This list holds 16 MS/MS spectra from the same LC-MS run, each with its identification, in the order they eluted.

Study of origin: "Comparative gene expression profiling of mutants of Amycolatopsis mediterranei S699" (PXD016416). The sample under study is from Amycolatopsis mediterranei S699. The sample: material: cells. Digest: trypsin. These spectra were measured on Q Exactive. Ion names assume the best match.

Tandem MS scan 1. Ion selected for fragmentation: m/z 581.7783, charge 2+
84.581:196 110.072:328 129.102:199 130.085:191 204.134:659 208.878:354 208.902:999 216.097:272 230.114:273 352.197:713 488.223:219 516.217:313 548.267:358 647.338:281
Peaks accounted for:
110.072	imm. H
129.102	y1-H2O
130.085	y1-NH3
204.134	y2
216.097	b2
230.114	TGA internal
488.223	a4
516.217	b4
548.267	y6
647.338	y7
ID: TNYHVTGADGK 90%
Protein match: Glutamate dehydrogenase (RAM_35035, A0A9R0UC81)
Species: Amycolatopsis mediterranei

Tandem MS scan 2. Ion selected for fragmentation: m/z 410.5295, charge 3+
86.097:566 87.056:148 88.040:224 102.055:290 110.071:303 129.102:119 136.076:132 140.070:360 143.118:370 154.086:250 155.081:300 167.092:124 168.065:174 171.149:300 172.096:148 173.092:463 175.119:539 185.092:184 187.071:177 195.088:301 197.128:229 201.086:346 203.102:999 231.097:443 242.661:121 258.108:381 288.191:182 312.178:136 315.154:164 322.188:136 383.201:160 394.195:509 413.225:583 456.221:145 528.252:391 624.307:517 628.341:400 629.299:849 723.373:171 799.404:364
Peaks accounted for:
86.097	imm. L/I
88.040	imm. D
102.055	imm. E
110.071	imm. H
173.092	EA-CO internal
175.119	y1
187.071	EG internal
201.086	EA internal
203.102	a2
231.097	b2
258.108	AEG internal
312.178	y2
315.154	y5 2+
413.225	y3
528.252	y4
629.299	y5
799.404	y7
ID: TEAEGITDTHR 99%
Protein match: Ribonuclease J (rnj, A0A9R0UBD9)
Species: Amycolatopsis mediterranei

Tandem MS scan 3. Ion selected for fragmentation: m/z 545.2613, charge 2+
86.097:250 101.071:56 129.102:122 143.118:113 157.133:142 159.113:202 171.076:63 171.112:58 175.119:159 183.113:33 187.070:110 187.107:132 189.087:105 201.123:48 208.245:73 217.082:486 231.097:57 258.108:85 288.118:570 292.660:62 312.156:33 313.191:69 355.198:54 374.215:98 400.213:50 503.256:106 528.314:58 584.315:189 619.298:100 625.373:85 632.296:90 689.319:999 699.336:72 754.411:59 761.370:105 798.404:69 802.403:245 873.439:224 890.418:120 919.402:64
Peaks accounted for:
86.097	imm. L/I
101.071	imm. Q
143.118	IG-CO internal
171.112	IG internal
175.119	y1
187.070	DA internal
189.087	a2
217.082	b2
258.108	EQ internal
288.118	b3
374.215	y3
503.256	y4
632.296	y5
689.319	y6
802.403	y7
873.439	y8
ID: TDAIGEEQAR 99%
Protein match: Amino acid adenylation and condensation domain-containing protein (RAM_27575, A0A9R0P0C5)
Species: Amycolatopsis mediterranei

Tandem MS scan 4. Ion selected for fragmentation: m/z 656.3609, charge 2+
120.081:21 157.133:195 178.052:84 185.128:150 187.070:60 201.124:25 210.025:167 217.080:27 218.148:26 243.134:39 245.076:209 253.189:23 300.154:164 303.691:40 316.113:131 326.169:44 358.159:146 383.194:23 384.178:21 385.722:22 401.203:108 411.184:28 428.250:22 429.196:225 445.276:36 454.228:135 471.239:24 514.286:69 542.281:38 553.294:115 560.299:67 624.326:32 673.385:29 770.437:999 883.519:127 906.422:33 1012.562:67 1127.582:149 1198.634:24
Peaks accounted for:
157.133	a2
185.128	b2
187.070	AD internal
201.124	y2-NH3
217.080	DE-CO internal
218.148	y2
243.134	EL internal
245.076	DE internal
300.154	b3
316.113	ADE internal
326.169	PID internal
358.159	DEL internal
385.722	y7 2+
401.203	a4
411.184	b4-H2O
428.250	y4-NH3
429.196	b4
445.276	y4
454.228	PIDQ internal
514.286	a5
542.281	b5
553.294	PIDQV internal
560.299	y5
673.385	y6
770.437	y7
883.519	y8
1012.562	y9
1127.582	y10
1198.634	y11
ID: LADELPIDQVAK 99%
Protein match: F420-dependent glucose-6-phosphate dehydrogenase (fgd, A0A9R0NWI9)
Species: Amycolatopsis mediterranei

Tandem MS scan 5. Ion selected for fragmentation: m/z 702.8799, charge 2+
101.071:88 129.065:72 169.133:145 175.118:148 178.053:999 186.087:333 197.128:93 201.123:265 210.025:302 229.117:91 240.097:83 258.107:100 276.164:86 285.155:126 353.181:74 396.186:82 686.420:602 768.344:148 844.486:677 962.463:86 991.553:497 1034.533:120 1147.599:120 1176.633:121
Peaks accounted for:
101.071	imm. Q
175.118	y1
186.087	GQ internal
201.123	a2
229.117	b2
276.164	y2
285.155	VGQ internal
396.186	b4-H2O
686.420	y6
844.486	y8
991.553	y9
1176.633	y11
ID: EVGQFGTPSLITR 99%
Protein match: Multidrug ABC transporter ATPase/permease (RAM_26860, A0A9R0P0A3)
Species: Amycolatopsis mediterranei

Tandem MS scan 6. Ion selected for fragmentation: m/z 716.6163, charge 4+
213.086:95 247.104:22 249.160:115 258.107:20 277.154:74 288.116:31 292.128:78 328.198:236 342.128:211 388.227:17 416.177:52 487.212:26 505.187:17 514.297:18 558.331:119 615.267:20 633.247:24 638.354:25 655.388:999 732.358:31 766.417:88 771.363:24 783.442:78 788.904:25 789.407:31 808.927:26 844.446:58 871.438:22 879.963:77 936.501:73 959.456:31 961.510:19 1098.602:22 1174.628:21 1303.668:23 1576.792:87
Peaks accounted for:
213.086	PD internal
258.107	EQ internal
288.116	b3
292.128	YQ internal
328.198	y6 2+
342.128	PDE internal
388.227	y3
416.177	b4
487.212	b5
505.187	PDEY internal
558.331	y5
615.267	b6
633.247	PDEYQ internal
638.354	y6-NH3
655.388	y6
732.358	b15 2+
766.417	y7-NH3
771.363	b8
783.442	y7
788.904	b16 2+
789.407	b16 2+ M+1
959.456	b19 2+
1576.792	b16
ID: TGEQAQGVVGLHQTGLPDEYQPGLNVR 90%

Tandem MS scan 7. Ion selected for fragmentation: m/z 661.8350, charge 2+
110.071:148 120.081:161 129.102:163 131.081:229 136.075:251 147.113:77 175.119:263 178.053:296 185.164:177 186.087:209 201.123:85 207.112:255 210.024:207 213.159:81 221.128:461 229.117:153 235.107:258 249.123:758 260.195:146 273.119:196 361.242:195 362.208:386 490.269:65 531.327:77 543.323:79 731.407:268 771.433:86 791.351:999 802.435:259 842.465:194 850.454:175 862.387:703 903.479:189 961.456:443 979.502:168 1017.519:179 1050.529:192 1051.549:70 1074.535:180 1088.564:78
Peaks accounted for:
120.081	imm. F
175.119	y1
185.164	LV-CO internal
213.159	LV internal
221.128	a2
249.123	b2
362.208	b3
791.351	y7
862.387	y8
961.456	y9
1074.535	y10
ID: TFLVAPSSSEER 90%
Protein match: Tryptophan synthase alpha chain (trpA, A0A9R0NUF0)
Species: Amycolatopsis mediterranei

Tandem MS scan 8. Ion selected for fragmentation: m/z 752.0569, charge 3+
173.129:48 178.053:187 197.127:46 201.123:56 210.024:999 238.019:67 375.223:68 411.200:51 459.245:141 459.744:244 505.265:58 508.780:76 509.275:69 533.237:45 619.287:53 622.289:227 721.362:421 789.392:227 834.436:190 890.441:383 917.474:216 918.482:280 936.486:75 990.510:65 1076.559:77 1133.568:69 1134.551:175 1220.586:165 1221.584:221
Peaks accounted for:
173.129	TV-CO internal
201.123	TV internal
375.223	y3
459.245	b10-H2O 2+
508.780	b11-H2O 2+
533.237	b6-H2O
619.287	y5
622.289	b7
721.362	b8
789.392	y7
834.436	b9
890.441	y8
917.474	b10-H2O
1076.559	y10
1133.568	y11
1220.586	y12
1221.584	y12 M+1
ID: AVHADGAVLTVSGSVTGLDEVEK 90%
Protein match: D-3-phosphoglycerate dehydrogenase (RAM_08605, A0A9R0U723)
Species: Amycolatopsis mediterranei

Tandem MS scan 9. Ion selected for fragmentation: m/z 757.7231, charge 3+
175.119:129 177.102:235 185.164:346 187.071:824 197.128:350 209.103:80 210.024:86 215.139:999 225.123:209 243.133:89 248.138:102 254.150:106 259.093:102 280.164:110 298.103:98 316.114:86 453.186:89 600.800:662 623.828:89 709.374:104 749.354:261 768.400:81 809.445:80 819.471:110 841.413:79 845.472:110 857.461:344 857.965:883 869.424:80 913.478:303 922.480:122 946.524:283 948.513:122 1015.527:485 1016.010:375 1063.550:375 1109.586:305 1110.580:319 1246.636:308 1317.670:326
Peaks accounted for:
175.119	y1
215.139	a2
225.123	b2-H2O
243.133	b2
623.828	y11 2+
845.472	y8
857.461	y16 2+
913.478	y17-NH3 2+
946.524	y9
1109.586	y10
1110.580	y10 M+1
1246.636	y11
1317.670	y12
ID: ELGEEPTVVAHYTGTQLLGTR 90%
Protein match: Isoleucine--tRNA ligase (ileS, A0A9R0NVN2)
Species: Amycolatopsis mediterranei

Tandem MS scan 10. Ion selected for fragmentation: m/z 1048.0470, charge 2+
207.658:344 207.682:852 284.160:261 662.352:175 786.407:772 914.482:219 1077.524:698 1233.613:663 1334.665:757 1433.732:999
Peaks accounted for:
284.160	b3-H2O
662.352	b6
786.407	y7
914.482	y8
1077.524	y9
1233.613	y11
1334.665	y12
1433.732	y13
ID: TTVFNVVTGVYQPTEGQVR 90%
Protein match: Branched-chain amino acid ABC transporter ATPase (RAM_31495, A0A9R0UBE2)
Species: Amycolatopsis mediterranei

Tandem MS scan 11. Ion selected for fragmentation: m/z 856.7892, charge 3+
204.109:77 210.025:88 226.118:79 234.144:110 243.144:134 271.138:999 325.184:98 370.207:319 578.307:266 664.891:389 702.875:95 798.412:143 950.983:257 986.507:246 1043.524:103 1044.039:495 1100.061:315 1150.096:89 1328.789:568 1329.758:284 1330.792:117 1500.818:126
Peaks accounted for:
234.144	y2
243.144	a3
271.138	b3
370.207	b4
578.307	y6
664.891	y13 2+
950.983	y19 2+
986.507	y20 2+
1043.524	y21 2+
1100.061	y22 2+
1328.789	y13
1500.818	y15
ID: GNVVLNAGDDIGDPAIDKLLSSGISK 90%
Protein match: DNA-directed RNA polymerase subunit beta' (rpoC, A0A9R0U633)
Species: Amycolatopsis mediterranei

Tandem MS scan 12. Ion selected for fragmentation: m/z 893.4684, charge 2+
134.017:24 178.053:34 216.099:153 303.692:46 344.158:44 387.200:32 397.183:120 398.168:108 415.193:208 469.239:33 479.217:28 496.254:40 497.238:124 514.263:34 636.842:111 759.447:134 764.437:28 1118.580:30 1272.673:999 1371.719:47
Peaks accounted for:
216.099	b2
344.158	b4
387.200	a5
397.183	b5-H2O
398.168	b5-NH3
415.193	b5
496.254	b6-H2O
497.238	b6-NH3
514.263	b6
636.842	y11 2+
759.447	y6
1118.580	y9
1272.673	y11
1371.719	y12
ID: NTAGAVPGPFDAWLTLR 90%
Protein match: Cystathionine gamma-synthase (RAM_41635, A0A9R0UD79)
Species: Amycolatopsis mediterranei

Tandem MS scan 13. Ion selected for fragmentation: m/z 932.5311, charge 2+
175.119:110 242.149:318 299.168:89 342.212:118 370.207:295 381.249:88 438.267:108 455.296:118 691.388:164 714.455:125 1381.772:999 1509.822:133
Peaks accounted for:
175.119	y1
242.149	b3
691.388	y12 2+
714.455	y6
1381.772	y12
1509.822	y14
ID: LAGLGAPEQEALLVDLVR 90%
Protein match: 6-deoxyerythronolide-B synthase (RAM_03170, A0A9R0NR77)
Species: Amycolatopsis mediterranei

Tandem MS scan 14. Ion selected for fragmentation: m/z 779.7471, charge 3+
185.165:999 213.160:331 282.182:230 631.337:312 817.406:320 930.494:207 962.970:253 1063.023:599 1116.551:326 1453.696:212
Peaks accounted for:
185.165	a2
213.160	b2
282.182	b3-H2O
631.337	y5
817.406	y7
930.494	y8
962.970	y17 2+
1063.023	y19 2+
1116.551	y10
ID: VLSLWGVEHTVADLADLDEVR 90%
Protein match: Cystathionine gamma-synthase (RAM_41635, A0A9R0UD79)
Species: Amycolatopsis mediterranei

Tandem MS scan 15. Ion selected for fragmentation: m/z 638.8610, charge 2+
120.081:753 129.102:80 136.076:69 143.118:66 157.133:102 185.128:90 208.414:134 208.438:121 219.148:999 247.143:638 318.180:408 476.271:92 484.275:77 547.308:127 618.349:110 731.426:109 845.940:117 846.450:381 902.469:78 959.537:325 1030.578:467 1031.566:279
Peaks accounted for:
120.081	imm. F
129.102	y1-H2O
157.133	AL-CO internal
185.128	AL internal
219.148	a2
247.143	b2
318.180	b3
476.271	y4
547.308	y5
618.349	y6
731.426	y7
846.450	y8
959.537	y9
1030.578	y10
ID: VFALDLAASIEK 99%
Protein match: Short-chain dehydrogenase/reductase SDR (RAM_00525, A0A9R0NQ72)
Species: Amycolatopsis mediterranei

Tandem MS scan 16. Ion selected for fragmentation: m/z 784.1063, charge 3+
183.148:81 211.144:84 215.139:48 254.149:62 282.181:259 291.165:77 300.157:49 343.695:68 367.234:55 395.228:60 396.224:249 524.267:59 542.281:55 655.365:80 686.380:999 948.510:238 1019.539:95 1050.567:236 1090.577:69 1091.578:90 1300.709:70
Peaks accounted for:
183.148	LP-CO internal
211.144	LP internal
215.139	a2
254.149	PGV internal
282.181	APL internal
291.165	y3
300.157	b3
343.695	y7 2+
367.234	LPGV internal
395.228	b4-H2O
396.224	PAVQ internal
524.267	b5-H2O
542.281	b5
655.365	b6
686.380	y7
948.510	y9
1019.539	y10
1050.567	b11
1090.577	y11
1091.578	y11 M+1
1300.709	y13
ID: ELGIELPGVAAPLAAYVPAVQSGK 90%
Protein match: Endoribonuclease L-PSP (RAM_45395, A0A9R0UDW2)
Species: Amycolatopsis mediterranei